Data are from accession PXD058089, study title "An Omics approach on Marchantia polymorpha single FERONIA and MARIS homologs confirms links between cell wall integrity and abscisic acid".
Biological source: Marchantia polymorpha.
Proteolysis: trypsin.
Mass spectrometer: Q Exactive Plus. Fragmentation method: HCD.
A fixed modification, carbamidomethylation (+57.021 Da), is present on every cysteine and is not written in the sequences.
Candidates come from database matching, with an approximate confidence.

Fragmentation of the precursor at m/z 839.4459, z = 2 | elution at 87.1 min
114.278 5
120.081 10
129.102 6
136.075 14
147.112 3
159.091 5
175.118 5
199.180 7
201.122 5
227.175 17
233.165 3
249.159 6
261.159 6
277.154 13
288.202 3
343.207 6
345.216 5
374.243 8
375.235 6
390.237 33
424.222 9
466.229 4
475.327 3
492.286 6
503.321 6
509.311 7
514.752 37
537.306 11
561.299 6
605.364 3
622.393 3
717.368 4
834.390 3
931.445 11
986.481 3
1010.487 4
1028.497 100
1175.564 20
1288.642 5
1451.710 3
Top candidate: ILYLFPPASDADISR
Confidence in the match: firm, 99%
Modified residues: none; Elemental formula: C78H120N18O23; Monoisotopic mass: 1676.8774 Da; Explained intensity: 84%; Backbone bonds with an ion: 9 of 14; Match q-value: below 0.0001; Order not shown by the fragments: A8-D10, A11-D12, I13-S14
Assignments: imm F (120.081); imm Y (136.075); y1 (175.118); a2 (199.180); internal IS (201.122); b2 (227.175); internal LF-CO (233.165); internal LY-CO (249.159); internal LF (261.159); internal LY (277.154); y3 (375.235); b3 (390.237); internal YLF (424.222); y9²⁺ (466.229); a4 (475.327); b4 (503.321); y10²⁺ (514.752); internal LYLF (537.306); y5 (561.299); y8 (834.390); y9 (931.445); y10-H2O (1010.487); y10 (1028.497); y11 (1175.564); y12 (1288.642); y13 (1451.710)